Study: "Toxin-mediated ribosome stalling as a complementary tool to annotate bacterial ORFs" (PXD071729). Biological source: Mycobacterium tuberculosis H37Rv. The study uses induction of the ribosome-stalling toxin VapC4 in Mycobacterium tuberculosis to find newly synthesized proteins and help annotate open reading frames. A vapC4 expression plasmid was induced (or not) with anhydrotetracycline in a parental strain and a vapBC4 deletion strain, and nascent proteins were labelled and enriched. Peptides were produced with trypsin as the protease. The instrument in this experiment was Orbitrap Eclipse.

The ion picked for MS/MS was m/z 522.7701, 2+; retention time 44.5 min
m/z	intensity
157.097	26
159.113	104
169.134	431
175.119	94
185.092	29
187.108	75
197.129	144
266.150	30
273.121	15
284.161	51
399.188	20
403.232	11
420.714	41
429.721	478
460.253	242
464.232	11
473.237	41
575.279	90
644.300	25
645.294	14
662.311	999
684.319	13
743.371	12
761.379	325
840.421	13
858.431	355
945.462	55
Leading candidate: VSPVSDGLDR
Estimated probability: 0.99
Could also be: -
Mods: none | Formula: C43H73N13O17 | Calculated mass: 1043.5247 Da | Error: +0.9 ppm | Backbone bonds with an ion: 8 of 9 | Protein: 5-methyltetrahydropteroyltriglutamate--homocysteine methyltransferase (metE, P9WK07) | Location: 91-100 | Taxon: Mycobacterium tuberculosis | Neutral mass: 1043.526 Da | Stretches of unproven order: L8-D9
Identified fragments: {"y1": 175.12, "y3": 403.23, "y4": 460.25, "y5": 575.28, "y6": 662.31, "y7": 761.38, "y8": 858.43, "y8++": 429.72, "y9": 945.46, "y9++": 473.24, "b2": 187.11, "b3": 284.16, "y2-NH3": 273.12, "y6-H2O": 644.30, "y7-H2O": 743.37, "y8-H2O": 840.42, "y8-H2O++": 420.71, "y9-H2O++": 464.23, "b3-H2O": 266.15, "a2": 159.11, "int. SP-CO": 157.10, "int. PV-CO": 169.13, "int. SP": 185.09, "int. PV": 197.13, "int. PVSD": 399.19}